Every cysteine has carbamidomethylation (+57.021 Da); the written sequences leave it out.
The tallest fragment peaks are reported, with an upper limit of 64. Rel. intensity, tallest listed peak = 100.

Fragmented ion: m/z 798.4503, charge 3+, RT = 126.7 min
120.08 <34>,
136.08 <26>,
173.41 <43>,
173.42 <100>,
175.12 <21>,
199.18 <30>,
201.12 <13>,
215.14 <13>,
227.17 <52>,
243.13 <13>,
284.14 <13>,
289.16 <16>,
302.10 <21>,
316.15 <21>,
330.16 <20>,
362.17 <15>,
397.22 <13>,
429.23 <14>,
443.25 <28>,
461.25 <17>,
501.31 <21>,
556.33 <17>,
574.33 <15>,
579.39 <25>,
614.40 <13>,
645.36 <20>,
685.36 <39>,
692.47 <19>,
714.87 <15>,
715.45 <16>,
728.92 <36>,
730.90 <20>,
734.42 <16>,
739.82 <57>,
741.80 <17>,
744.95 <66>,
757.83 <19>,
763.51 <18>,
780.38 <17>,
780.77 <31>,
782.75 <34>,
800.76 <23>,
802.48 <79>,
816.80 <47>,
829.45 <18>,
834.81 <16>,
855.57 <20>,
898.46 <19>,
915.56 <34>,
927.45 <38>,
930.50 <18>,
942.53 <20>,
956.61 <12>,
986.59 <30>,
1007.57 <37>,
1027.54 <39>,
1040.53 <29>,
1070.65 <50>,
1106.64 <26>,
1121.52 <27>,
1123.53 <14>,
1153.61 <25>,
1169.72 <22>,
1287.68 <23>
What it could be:
1. K(fo)PLVIIAEDVDGEALSTLVLNR [0.50]
2. (fo)-KPLVIIAEDVDGEALSTLVLNR [0.20]
3. something else [0.30]
The doubt is over which residue is modified.
Fragment annotation (best match):
120.08 <34> [?],
136.08 <26> [?],
173.41 <43> [?],
173.42 <100> [?],
175.12 <21> [y1+],
199.18 <30> [?],
201.12 <13> [?],
215.14 <13> [?],
227.17 <52> [?],
243.13 <13> [?],
284.14 <13> [?],
289.16 <16> [y2+],
302.10 <21> [int(DGE)],
316.15 <21> [?],
330.16 <20> [?],
362.17 <15> [?],
397.22 <13> [?],
429.23 <14> [?],
443.25 <28> [?],
461.25 <17> [?],
501.31 <21> [y4+],
556.33 <17> [?],
574.33 <15> [?],
579.39 <25> [b5+],
614.40 <13> [y5+],
645.36 <20> [?],
685.36 <39> [y13-NH3++],
692.47 <19> [b6+],
714.87 <15> [?],
715.45 <16> [y6+],
728.92 <36> [?],
730.90 <20> [?],
734.42 <16> [?],
739.82 <57> [?],
741.80 <17> [?],
744.95 <66> [?],
757.83 <19> [?],
763.51 <18> [b7+],
780.38 <17> [?],
780.77 <31> [?],
782.75 <34> [?],
800.76 <23> [?],
802.48 <79> [y7+],
816.80 <47> [?],
829.45 <18> [?],
834.81 <16> [?],
855.57 <20> [?],
898.46 <19> [?],
915.56 <34> [y8+],
927.45 <38> [?],
930.50 <18> [?],
942.53 <20> [?],
956.61 <12> [?],
986.59 <30> [y9+],
1007.57 <37> [b9+],
1027.54 <39> [?],
1040.53 <29> [?],
1070.65 <50> [?],
1106.64 <26> [b10+],
1121.52 <27> [?],
1123.53 <14> [?],
1153.61 <25> [?],
1169.72 <22> [?],
1287.68 <23> [y12+]

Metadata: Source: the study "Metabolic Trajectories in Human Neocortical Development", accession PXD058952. The sample was sourced from Homo sapiens. Digestion of the proteins employed trypsin. Acquired on Orbitrap Fusion with HCD.